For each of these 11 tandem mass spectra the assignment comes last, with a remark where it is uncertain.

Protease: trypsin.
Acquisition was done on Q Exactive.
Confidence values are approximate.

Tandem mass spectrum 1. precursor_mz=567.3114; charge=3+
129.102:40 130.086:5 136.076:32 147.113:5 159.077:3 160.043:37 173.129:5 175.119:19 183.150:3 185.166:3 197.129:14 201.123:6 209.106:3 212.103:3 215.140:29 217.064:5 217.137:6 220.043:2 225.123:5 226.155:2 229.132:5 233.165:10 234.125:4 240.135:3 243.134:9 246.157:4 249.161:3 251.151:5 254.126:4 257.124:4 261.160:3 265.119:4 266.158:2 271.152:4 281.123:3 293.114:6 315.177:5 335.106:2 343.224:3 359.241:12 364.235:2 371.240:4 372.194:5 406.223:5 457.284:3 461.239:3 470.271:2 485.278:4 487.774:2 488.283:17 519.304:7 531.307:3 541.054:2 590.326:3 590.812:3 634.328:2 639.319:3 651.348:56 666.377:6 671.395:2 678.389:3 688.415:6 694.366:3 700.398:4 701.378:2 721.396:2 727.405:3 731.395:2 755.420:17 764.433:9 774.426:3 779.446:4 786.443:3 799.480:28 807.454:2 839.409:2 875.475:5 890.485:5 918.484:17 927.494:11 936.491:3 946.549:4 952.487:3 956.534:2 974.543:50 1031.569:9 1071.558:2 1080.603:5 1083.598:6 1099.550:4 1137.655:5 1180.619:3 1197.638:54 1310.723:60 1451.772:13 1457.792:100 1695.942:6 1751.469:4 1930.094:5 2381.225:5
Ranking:
1. ELFINRYIYEIAR (99%)
Modified residues: none | Bonds covered: 11 of 12 | Observed mass: 1698.912 Da
Ions assigned: 1457.792 y11 | 1310.723 y10 | 651.348 y5 | 1197.638 y9 | 136.076 Y immonium | 215.140 a2 | 175.119 y1 | 755.420 b6-H2O | 488.283 y4 | 918.484 b7-H2O | 359.241 y3 | 927.494 y7 | 233.165 int. LF-CO | 1031.569 b8-H2O | 764.433 y6 | 243.134 b2 | 293.114 int. YE | 1083.598 y8 | 229.132 y2-NH3 | 372.194 b3-H2O | 225.123 b2-H2O | 246.157 y2 | 271.152 int. NR | 265.119 int. YE-CO | 485.278 b4-H2O | 590.812 y9-NH3++ | 531.307 int. FINR | 936.491 b7 | 261.160 int. LF | 1180.619 y9-NH3 | 470.271 y4-H2O

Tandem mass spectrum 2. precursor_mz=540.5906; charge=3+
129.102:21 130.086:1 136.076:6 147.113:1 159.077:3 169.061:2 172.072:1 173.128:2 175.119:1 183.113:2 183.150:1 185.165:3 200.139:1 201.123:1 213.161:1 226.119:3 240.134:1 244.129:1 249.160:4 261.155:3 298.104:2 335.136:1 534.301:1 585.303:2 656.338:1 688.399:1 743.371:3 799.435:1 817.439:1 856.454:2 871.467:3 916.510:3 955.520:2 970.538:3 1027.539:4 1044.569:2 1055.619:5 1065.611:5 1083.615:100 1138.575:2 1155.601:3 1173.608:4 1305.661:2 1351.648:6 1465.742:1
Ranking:
1. EGEMEQVENGLKEK (90%)
Modified residues: none | Bonds covered: 6 of 13 | Observed mass: 1618.750 Da
Ions assigned: 129.102 y1-H2O | 1027.539 y9-NH3 | 1173.608 y10 | 1155.601 y10-H2O | 159.077 a2 | 916.510 y8 | 298.104 b3-H2O | 169.061 b2-H2O | 1044.569 y9 | 799.435 y7-H2O | 130.086 y1-NH3 | 688.399 y6 | 817.439 y7 | 147.113 y1

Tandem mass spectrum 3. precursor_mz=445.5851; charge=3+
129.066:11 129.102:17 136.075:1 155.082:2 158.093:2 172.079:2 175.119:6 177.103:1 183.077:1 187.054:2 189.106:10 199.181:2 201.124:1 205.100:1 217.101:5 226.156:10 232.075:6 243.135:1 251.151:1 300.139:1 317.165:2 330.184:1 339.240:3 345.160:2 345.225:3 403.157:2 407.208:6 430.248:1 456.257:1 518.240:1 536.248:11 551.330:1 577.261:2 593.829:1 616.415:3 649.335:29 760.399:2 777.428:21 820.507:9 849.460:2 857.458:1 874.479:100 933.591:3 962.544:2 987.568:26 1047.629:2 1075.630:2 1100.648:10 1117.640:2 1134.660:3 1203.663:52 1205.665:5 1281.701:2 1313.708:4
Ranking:
1. EASNLGFSLLRK (90%)
Modified residues: none | Bonds covered: 5 of 11 | Observed mass: 1333.733 Da
Ions assigned: 129.102 y1-H2O | 820.507 y7 | 1134.660 y10 | 933.591 y8 | 616.415 y5 | 1117.640 y10-NH3 | 1047.629 y9 | 183.077 b2-H2O
Another precursor seems to contribute: GACLLPKIETMR, charge 3, m/z 444.58; its peaks: 129.066 b2 | 175.119 y1 | 232.075 b3 | 345.160 b4 | 407.208 y3 | 536.248 y4 | 649.335 y5 | 777.428 y6 | 874.479 y7 | 987.568 y8 | 1100.648 y9 | 1203.663 y10

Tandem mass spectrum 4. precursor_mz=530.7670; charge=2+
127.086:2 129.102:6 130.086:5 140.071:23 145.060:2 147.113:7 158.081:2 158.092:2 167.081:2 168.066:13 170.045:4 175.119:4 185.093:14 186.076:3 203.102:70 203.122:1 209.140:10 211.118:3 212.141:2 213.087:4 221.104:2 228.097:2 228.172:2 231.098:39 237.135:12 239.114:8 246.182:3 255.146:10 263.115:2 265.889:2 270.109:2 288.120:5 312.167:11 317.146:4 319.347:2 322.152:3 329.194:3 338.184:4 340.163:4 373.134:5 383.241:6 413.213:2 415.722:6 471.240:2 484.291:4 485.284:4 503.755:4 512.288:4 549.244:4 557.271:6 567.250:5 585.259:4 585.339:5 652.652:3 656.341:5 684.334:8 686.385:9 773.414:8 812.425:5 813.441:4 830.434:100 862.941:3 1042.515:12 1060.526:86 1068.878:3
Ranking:
1. TEGSTTTHVK (99%)
Modified residues: none | Bonds covered: 8 of 9 | Observed mass: 1059.519 Da
Ions assigned: 830.434 y8 | 1060.526 precursor | 203.102 a2 | 231.098 b2 | 237.135 int. HV | 209.140 int. HV-CO | 686.385 y6 | 773.414 y7 | 239.114 int. TH | 147.113 y1 | 383.241 y3 | 129.102 y1-H2O | 415.722 y8++ | 585.339 y5 | 130.086 y1-NH3 | 812.425 y8-H2O | 288.120 b3 | 484.291 y4 | 338.184 int. THV | 340.163 int. TTH | 213.087 b2-H2O | 246.182 y2 | 322.152 int. TTH-H2O | 211.118 int. TH-CO | 270.109 b3-H2O | 471.240 y9-H2O++ | 145.060 int. GS | 221.104 int. TH-H2O | 228.172 y2-H2O

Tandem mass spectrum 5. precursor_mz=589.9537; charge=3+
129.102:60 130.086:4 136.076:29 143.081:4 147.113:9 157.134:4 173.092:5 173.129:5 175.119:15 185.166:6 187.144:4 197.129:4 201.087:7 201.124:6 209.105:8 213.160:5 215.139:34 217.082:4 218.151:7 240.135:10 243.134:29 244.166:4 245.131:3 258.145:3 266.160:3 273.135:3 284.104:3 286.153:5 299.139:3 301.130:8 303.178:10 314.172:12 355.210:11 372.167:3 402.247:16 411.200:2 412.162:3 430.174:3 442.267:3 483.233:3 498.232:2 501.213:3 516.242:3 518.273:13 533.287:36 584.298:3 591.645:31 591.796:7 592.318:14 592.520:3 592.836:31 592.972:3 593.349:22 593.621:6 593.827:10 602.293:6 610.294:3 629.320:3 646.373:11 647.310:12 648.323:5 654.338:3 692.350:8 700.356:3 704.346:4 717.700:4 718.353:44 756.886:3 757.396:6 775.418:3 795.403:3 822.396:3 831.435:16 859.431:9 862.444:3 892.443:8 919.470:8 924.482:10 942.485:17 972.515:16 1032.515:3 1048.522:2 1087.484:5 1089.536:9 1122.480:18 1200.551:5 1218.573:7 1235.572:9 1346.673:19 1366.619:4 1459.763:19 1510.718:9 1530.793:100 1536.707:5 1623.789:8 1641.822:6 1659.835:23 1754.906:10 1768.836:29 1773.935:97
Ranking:
1. HKQYYEGSEIMVAGR (95%)
Modified residues: none | Bonds covered: 11 of 14 | Observed mass: 1766.839 Da
Ions assigned: 533.287 y5 | 136.076 Y immonium | 1122.480 b9 | 402.247 y4 | 175.119 y1 | 646.373 y6 | 303.178 y3 | 1235.572 b10 | 919.470 y9 | 757.396 y7-H2O | 1536.707 b13 | 286.153 y3-NH3 | 1366.619 b11 | 775.418 y7 | 516.242 y10-NH3++ | 862.444 y8 | 266.160 b2 | 1048.522 y10

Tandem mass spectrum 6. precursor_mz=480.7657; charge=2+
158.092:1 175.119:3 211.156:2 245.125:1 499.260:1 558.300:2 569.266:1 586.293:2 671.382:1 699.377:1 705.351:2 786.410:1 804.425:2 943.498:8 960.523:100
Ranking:
1. RVENSISR (90%)
Modified residues: none | Bonds covered: 6 of 7 | Observed mass: 959.517 Da
Ions assigned: 960.523 precursor | 175.119 y1 | 586.293 b5 | 804.425 y7 | 705.351 y6 | 558.300 y5-H2O | 158.092 y1-NH3 | 499.260 b4 | 569.266 b5-NH3 | 671.382 a6 | 786.410 b7 | 245.125 y2-NH3 | 699.377 b6

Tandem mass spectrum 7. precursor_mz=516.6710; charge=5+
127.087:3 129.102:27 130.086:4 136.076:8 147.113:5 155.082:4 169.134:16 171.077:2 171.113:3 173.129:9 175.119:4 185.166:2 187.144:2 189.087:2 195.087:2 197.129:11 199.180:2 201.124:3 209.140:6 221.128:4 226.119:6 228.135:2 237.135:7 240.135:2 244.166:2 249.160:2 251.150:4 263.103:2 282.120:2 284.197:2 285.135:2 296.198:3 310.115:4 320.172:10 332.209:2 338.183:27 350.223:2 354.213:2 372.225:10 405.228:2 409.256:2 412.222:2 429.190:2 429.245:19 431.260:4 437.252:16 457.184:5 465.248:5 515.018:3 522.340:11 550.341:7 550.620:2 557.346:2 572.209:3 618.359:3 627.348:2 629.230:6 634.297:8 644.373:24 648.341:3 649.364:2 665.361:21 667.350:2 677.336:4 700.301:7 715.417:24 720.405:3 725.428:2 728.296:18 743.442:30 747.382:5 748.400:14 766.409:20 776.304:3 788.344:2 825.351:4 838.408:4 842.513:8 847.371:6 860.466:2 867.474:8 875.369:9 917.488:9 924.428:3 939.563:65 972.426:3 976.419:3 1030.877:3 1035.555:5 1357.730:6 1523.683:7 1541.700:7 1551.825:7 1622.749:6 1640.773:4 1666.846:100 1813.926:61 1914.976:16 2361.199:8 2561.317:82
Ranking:
1. SLHVLDTFDGHFDGVPVVSKGPQK (99%)
Modified residues: none | Bonds covered: 17 of 23 | Observed mass: 2578.319 Da
Ions assigned: 1666.846 y16 | 939.563 y9 | 1813.926 y17 | 743.442 y7 | 338.183 b3 | 129.102 y1-H2O | 644.373 y6 | 665.361 b6 | 766.409 b7 | 429.245 y4 | 1914.976 y18 | 437.252 b4 | 169.134 int. VP-CO | 748.400 b7-H2O | 197.129 int. VP | 522.340 a5 | 320.172 b3-H2O | 372.225 y3 | 173.129 a2 | 2361.199 y22-H2O | 842.513 y8 | 1523.683 b14-H2O | 1541.700 b14 | 1551.825 y15 | 237.135 int. HV | 550.341 b5 | 209.140 int. HV-CO | 1622.749 b15-H2O | 226.119 int. PQ | 465.248 int. HVLD | 147.113 y1 | 457.184 int. FDGH | 130.086 y1-NH3 | 155.082 int. GP | 1640.773 b15 | 677.336 y19+++ | 310.115 int. DGH | 251.150 int. LH | 127.087 int. GP-CO | 201.124 b2 | 296.198 int. VPV | 409.256 a4 | 195.087 int. GH | 557.346 y5 | 412.222 y4-NH3 | 263.103 int. FD | 725.428 y7-H2O | 285.135 int. HF | 354.213 y3-H2O | 627.348 y6-NH3

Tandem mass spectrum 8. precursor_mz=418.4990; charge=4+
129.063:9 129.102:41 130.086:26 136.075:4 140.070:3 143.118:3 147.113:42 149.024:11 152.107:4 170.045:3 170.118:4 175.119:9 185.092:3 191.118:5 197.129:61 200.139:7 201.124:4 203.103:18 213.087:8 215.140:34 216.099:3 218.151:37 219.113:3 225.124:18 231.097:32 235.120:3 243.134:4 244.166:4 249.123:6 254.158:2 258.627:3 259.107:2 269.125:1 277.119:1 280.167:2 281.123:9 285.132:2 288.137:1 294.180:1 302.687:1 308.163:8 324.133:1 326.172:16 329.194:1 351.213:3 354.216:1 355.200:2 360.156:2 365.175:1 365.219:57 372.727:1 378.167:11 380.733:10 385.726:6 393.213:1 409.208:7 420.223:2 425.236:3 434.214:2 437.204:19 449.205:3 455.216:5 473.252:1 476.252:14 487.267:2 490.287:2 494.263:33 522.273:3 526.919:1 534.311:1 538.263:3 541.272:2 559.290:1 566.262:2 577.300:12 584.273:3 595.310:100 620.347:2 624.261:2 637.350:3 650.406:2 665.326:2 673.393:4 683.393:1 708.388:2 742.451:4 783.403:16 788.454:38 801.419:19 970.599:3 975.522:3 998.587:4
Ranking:
1. RPPRPPSPISTIQPK (98%)
Modified residues: none | Bonds covered: 7 of 14 | Observed mass: 1669.967 Da
Ions assigned: 147.113 y1 | 129.102 y1-H2O | 788.454 b7 | 130.086 y1-NH3 | 385.726 b7-H2O++ | 998.587 b9 | 244.166 y2 | 673.393 y6 | 351.213 b3 | 970.599 a9 | 355.200 y3-NH3 | 490.287 b4-NH3 | 254.158 b2 | 354.216 y3-H2O | 534.311 y10++ | 302.687 b5++

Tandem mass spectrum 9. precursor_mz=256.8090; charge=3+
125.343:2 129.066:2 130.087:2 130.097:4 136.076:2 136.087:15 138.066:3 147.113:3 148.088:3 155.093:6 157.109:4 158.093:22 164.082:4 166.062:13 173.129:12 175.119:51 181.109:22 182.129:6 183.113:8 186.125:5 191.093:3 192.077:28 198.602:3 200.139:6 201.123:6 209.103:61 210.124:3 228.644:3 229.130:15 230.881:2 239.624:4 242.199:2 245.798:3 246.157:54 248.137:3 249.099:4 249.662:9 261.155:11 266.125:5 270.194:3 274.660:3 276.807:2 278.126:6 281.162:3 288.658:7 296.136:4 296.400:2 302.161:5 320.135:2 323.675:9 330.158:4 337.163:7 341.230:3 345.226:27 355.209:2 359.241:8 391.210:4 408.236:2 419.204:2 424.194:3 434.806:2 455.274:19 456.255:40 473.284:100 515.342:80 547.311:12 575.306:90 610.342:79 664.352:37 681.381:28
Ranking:
1. SAHQVAR (99%)
Modified residues: none | Bonds covered: 6 of 6 | Observed mass: 767.405 Da
Ions assigned: 473.284 y4 | 610.342 y5 | 209.103 int. AH | 246.157 y2 | 175.119 y1 | 456.255 y4-NH3 | 664.352 y6-NH3 | 681.381 y6 | 345.226 y3 | 158.093 y1-NH3 | 181.109 int. AH-CO | 455.274 y4-H2O | 229.130 y2-NH3 | 337.163 int. AHQ | 278.126 b3-H2O | 266.125 int. HQ | 296.136 b3 | 157.109 y1-H2O | 424.194 b4

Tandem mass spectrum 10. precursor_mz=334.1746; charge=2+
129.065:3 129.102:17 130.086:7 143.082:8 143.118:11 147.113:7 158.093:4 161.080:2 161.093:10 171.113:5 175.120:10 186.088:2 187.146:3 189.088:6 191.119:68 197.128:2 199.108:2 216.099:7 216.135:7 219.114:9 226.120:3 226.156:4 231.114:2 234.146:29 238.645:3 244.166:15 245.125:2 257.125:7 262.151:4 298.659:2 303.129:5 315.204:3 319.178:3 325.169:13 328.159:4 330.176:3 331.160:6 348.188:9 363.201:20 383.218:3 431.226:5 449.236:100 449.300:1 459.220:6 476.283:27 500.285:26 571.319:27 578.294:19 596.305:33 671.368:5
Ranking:
1. AFASGSK (80%)
Observed mass: 666.335 Da
Ions assigned: 449.236 y5 | 191.119 a2 | 596.305 y6 | 234.146 y2 | 578.294 y6-H2O | 129.102 y1-H2O | 325.169 precursor-H2O++ | 219.114 b2 | 147.113 y1 | 130.086 y1-NH3 | 216.099 int. ASG | 216.135 y2-H2O | 303.129 int. ASGS | 431.226 y5-H2O | 298.659 y6++

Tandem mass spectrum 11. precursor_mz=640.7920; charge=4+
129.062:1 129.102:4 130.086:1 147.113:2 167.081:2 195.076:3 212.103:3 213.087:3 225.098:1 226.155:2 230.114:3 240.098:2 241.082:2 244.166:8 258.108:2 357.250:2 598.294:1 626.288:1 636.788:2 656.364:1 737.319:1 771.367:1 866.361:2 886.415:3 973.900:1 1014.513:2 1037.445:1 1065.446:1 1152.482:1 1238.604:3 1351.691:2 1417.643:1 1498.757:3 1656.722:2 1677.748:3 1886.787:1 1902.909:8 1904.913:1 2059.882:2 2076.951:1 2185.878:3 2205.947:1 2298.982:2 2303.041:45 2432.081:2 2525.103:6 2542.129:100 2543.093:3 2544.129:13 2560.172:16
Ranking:
1. ISGPCVICSCCADIDFEVKSLDDK (60%)
Observed mass: 2559.139 Da
Ions assigned: 129.102 y1-H2O | 147.113 y1 | 130.086 y1-NH3 | 2205.947 y20 | 598.294 y10++